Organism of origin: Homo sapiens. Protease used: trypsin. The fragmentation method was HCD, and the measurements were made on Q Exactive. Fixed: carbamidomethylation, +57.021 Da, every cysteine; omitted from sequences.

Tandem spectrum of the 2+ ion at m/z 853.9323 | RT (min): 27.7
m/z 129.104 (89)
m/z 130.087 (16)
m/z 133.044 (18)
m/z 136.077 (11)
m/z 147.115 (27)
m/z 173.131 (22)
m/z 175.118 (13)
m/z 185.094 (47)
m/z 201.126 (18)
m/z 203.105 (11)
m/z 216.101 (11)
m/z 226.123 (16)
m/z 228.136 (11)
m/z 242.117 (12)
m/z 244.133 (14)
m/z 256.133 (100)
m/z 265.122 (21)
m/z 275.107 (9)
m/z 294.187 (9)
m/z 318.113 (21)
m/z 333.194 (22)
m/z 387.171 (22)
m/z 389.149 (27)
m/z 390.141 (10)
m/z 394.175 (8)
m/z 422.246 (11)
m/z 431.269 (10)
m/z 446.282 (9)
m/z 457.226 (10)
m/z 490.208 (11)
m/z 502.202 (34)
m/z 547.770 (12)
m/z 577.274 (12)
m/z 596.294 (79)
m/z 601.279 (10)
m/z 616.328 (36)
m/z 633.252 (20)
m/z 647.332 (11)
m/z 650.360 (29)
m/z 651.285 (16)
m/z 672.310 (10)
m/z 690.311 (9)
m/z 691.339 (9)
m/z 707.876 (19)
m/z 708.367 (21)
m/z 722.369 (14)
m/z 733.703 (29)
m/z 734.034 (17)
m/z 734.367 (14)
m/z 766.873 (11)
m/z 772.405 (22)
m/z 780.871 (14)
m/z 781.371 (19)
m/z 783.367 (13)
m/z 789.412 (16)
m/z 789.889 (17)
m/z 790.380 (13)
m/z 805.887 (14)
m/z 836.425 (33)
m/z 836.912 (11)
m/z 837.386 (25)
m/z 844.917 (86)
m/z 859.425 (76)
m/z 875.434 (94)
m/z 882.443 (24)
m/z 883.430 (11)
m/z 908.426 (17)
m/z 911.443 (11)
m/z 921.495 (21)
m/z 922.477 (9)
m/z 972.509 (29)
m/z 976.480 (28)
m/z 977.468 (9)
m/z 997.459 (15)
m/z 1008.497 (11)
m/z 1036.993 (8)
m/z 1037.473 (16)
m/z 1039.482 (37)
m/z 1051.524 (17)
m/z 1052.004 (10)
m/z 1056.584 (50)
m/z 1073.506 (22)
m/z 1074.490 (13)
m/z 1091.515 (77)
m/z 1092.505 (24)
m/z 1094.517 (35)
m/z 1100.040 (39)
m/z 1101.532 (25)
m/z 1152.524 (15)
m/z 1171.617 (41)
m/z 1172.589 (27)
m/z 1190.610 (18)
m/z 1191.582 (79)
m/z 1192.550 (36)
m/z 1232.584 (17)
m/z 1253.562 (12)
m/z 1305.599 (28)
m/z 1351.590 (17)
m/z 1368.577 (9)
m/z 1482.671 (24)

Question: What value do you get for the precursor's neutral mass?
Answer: 1705.850 Da [(m/z − 1.00728) × 2].

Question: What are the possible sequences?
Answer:
* EYDKDGNLRPWWK (confidence 99%)

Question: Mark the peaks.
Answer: 147.115 -> y1 | 333.194 -> y2 | 616.328 -> y4 | 1056.584 -> y8 | 1171.617 -> y9 | 650.360 -> y10²⁺ | 707.876 -> y11²⁺ | 789.412 -> y12²⁺ | 1091.515 -> b9 | 780.871 -> b12²⁺ | 129.104 -> y1-H2O | 130.087 -> y1-NH3 | 275.107 -> b2-H2O | 390.141 -> b3-H2O | 633.252 -> b5-H2O | 1073.506 -> b9-H2O | 1074.490 -> b9-NH3 | 265.122 -> a2 | 844.917 -> precursor-H2O²⁺ | 136.077 -> imm(Y) | 781.371 -> b12²⁺ isotope

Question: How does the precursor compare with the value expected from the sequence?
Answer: The theoretical m/z is 853.9179, which gives an error of +16.9 ppm.